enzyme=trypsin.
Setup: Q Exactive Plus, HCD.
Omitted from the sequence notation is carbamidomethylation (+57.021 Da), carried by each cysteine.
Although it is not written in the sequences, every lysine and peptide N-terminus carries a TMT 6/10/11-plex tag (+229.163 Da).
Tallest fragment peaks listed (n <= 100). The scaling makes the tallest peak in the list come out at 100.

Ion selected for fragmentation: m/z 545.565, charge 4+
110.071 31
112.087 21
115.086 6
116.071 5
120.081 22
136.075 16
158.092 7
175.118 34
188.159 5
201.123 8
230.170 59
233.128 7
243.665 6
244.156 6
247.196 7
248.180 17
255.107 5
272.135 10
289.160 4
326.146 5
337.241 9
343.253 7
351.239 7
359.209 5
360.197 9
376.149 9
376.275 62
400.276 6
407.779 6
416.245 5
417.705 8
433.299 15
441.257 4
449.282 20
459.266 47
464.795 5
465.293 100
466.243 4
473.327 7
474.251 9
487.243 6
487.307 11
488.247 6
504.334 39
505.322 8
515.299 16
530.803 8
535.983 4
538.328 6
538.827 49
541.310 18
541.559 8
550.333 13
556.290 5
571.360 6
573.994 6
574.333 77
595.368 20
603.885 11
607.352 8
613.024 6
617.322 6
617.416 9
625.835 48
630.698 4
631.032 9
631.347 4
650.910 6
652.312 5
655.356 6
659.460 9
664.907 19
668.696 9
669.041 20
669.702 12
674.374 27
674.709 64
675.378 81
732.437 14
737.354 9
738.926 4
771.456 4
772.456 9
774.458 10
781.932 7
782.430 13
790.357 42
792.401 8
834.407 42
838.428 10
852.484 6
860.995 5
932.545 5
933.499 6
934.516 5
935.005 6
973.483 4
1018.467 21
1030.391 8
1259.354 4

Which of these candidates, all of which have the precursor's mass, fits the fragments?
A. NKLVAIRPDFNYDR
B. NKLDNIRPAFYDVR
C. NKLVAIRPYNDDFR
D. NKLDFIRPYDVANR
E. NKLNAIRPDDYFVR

Candidate D. Matched b and y ions stand at 6 for A, 6 for B, 5 for C, 20 for D and 5 for E.

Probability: 99%
Peak labels:
| m/z | ion |
|---|---|
| 175.118 | y1 |
| 289.160 | y2 |
| 360.197 | y3 |
| 459.266 | y4 |
| 737.354 | y6 |
| 834.407 | y7 |
| 417.705 | y7^2 |
| 625.835 | y10^2 |
| 351.239 | b2^2 |
| 407.779 | b3^2 |
| 465.293 | b4^2 |
| 538.827 | b5^2 |
| 595.368 | b6^2 |
| 449.282 | b7^3 |
| 535.983 | b9^3 |
| 860.995 | b10^2 |
| 574.333 | b10^3 |
| 607.352 | b11^3 |
| 631.032 | b12^3 |
| 669.041 | b13^3 |
| 158.092 | y1-17 |
| 272.135 | y2-17 |
| 441.257 | y4-18 |
| 973.483 | y8-17 |
| 487.243 | y8-17^2 |
| 617.322 | y10-17^2 |
| 664.907 | b7-17^2 |
| 852.484 | b10-17^2 |
| 541.310 | precursor-17^4 |
| 376.149 | PYD internal |
| 112.087 | imm R-17 |
| 120.081 | imm F |
| 136.075 | imm Y |
| 230.170 | cleaved tag |
| 541.559 | precursor-17^4 iso1 |
Probable second peptide in the scan: GLDCDIDIQK, charge 3, m/z 545.63; its peaks: y1 376.275, b2 400.276, y2 504.334, b3 515.299, y3 617.416, b5 790.357, b7 1018.467